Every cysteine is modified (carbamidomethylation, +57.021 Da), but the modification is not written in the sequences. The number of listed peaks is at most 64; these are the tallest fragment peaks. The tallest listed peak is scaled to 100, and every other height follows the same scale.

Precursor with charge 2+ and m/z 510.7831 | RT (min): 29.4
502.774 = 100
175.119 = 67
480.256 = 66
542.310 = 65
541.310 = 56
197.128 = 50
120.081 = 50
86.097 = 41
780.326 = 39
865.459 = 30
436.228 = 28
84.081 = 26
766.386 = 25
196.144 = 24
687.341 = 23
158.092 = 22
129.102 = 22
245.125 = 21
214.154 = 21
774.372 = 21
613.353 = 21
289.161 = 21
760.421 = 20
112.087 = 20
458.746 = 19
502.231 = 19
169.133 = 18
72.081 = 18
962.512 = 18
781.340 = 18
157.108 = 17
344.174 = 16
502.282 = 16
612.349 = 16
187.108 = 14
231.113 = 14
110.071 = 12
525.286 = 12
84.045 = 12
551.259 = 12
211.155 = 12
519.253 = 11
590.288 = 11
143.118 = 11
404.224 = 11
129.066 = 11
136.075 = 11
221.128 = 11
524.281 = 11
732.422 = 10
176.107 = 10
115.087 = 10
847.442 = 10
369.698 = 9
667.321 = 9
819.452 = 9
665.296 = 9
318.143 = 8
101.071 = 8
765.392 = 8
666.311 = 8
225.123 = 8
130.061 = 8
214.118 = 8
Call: RVVADAFSR
Reliability: almost certain
Other possibilities: n/a
PTMs: none | Chemical formula: C44H73N15O13 | Calculated mass: 1019.5512 Da | Matched intensity: 29% | Organism: Amycolatopsis mediterranei | Residues the ladder does not order: R1-V2, A4-D5, F7-S8
Fragment matches:
175.119 y1
480.256 y4
541.310 b5
120.081 imm. F
158.092 y1-NH3
245.125 y2-NH3
112.087 imm. R-NH3
72.081 imm. V
157.108 y1-H2O
612.349 b6
524.281 b5-NH3
847.442 y8-NH3
765.392 y7
666.311 y6
Another precursor seems to contribute: QIDNDFGGR (2+, m/z 511.24): y3 289.161, y4 436.228, y5 551.259, y6 665.296, y7 780.326

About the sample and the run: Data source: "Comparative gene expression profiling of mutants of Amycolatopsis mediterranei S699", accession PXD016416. Species sampled: Amycolatopsis mediterranei S699. The protein sample was treated with trypsin for digestion. The instrument was Q Exactive.